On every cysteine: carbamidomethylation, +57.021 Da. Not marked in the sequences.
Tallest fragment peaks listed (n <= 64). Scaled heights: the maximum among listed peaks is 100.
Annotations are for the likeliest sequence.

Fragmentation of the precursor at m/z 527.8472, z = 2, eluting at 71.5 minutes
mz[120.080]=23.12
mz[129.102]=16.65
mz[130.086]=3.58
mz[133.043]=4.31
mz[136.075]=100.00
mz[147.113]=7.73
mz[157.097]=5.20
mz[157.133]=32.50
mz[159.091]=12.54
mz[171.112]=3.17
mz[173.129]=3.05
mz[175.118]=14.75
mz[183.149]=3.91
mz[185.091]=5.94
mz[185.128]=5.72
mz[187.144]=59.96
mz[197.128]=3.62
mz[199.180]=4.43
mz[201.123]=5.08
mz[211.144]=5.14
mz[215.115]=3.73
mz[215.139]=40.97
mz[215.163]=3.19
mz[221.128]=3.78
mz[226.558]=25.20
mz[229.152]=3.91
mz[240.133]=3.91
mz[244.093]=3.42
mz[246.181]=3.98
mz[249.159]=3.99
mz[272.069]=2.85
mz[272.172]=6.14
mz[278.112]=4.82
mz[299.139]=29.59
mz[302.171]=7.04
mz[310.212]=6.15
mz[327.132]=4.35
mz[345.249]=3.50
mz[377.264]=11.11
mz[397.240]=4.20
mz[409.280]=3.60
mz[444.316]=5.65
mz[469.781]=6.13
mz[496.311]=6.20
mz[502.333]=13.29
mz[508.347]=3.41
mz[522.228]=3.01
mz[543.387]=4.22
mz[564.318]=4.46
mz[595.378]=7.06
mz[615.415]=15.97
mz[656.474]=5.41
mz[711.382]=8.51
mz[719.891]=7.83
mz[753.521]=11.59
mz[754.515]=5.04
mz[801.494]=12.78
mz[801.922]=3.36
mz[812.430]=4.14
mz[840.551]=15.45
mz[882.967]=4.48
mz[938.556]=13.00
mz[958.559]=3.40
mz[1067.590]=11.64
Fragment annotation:
* 147.113 = y1 +K
* 246.181 = y2 +V
* 345.249 = y3 +V
* 444.316 = y4 +V
* 543.387 = y5 +V
* 656.474 = y6 +L
* 753.521 = y7 +P
* 377.264 = y7^2
* 840.551 = y8 +S
* 215.139 = b2 +TL
* 302.171 = b3 +S
* 129.102 = y1-H2O
* 130.086 = y1-NH3
* 229.152 = y2-NH3
* 197.128 = b2-H2O
* 187.144 = a2
* 310.212 = int(PLV)
* 409.280 = int(PLVV)
* 508.347 = int(PLVVV)
Proposed sequence: TLSPLVVVVK
Confidence in the match: 99%
Competing matches: none in contention
Molecular formula: C50H91N11O13
Calculated mass: 1053.6798 Da
Intensity explained: 32%
Backbone bonds with an ion: 8 of 9
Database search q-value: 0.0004
Source protein: GGDEF domain-containing protein (CBS1_02110, A0ABX5QQD4)
Taxon: Fervidobacterium changbaicum
Order not fixed by the main ion series: T1-L2

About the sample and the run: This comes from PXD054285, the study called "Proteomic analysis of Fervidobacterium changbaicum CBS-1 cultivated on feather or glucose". organism=Fervidobacterium changbaicum. Conditions of this sample: strain: CBS-1; genome: CP026721. Proteins were subjected to digestion with trypsin. Instrument used: Orbitrap Exploris 480.